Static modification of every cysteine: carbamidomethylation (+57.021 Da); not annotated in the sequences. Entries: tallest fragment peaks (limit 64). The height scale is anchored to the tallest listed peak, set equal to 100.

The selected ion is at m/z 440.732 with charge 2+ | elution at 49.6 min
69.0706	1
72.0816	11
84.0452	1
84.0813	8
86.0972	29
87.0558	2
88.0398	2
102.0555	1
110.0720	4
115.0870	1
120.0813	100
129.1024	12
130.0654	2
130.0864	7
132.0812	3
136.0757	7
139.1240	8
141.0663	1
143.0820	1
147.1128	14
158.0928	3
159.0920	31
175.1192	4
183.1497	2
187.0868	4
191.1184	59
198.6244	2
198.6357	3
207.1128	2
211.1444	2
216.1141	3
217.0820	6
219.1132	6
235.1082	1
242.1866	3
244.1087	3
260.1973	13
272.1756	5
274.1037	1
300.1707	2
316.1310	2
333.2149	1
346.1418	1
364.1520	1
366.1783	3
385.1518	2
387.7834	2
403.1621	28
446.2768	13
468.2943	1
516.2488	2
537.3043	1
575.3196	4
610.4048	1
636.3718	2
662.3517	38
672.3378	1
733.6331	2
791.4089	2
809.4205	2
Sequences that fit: {"AFSEWLK": "99%"}
Elemental formula: C43H61N9O11; Monoisotopic mass: 879.4491 Da; Share of listed intensity explained: 82%; Bond coverage: 6 of 6; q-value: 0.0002; Protein: Queuine tRNA-ribosyltransferase (tgt, A0A0B7GVY5); Protein positions: 175-181; Neutral mass: 879.449 Da; Residues whose order the peaks leave open: none
Matched peaks: Imm-E-H2O = 84.0452, Imm-K-NH3 = 84.0813, Imm-L/I = 86.0972, Imm-E = 102.0555, Imm-F = 120.0813, y1-H2O = 129.1024, y1-NH3 = 130.0864, y1 = 147.1128, Imm-W = 159.0920, a2 = 191.1184, FS-CO internal = 207.1128, SE internal = 217.0820, b2 = 219.1132, FS internal = 235.1082, y2-H2O = 242.1866, y2 = 260.1973, WL-CO internal = 272.1756, WL internal = 300.1707, EW internal = 316.1310, FSE-H2O internal = 346.1418, FSE internal = 364.1520, SEW-H2O internal = 385.1518, SEW internal = 403.1621, y3 = 446.2768, SEWL internal = 516.2488, y4 = 575.3196, y5 = 662.3517, y6-H2O = 791.4089, y6 = 809.4205

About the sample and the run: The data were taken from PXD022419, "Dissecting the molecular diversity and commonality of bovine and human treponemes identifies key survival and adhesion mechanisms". Proteins were subjected to digestion with trypsin. Measurements were performed with Q Exactive as the instrument.